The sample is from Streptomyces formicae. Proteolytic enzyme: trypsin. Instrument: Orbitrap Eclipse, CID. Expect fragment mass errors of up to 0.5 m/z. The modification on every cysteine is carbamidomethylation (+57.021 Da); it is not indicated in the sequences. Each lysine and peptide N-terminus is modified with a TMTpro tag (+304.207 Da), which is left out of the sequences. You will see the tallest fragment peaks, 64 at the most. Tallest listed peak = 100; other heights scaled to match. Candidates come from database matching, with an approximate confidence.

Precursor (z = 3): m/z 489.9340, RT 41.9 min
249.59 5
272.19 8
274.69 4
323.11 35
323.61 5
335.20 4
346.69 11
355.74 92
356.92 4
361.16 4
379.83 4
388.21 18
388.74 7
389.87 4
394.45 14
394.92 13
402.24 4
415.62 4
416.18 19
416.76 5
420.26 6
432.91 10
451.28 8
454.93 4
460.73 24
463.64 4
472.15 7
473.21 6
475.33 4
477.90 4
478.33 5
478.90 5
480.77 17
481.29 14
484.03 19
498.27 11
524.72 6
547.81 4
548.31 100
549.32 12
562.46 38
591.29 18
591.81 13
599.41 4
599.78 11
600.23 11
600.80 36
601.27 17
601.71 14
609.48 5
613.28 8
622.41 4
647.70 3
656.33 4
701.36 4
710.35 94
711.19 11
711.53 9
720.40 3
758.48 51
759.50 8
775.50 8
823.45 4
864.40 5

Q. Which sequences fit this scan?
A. DGAPLPDHSVR
Assignment confidence: almost certain

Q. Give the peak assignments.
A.
361.16: y3
498.27: y4
613.28: y5
710.35: y6
355.74: y6^2+
823.45: y7
460.73: y8^2+
420.26: b1
548.31: b3
758.48: b5
481.29: y4-NH3
346.69: y6-H2O^2+
484.03: p-H2O^3+
549.32: b3 iso1
711.19: y6 iso1
759.50: b5 iso1

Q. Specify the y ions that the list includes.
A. y3, y4, y5, y6, y7 and y8.

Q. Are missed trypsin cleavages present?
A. None present.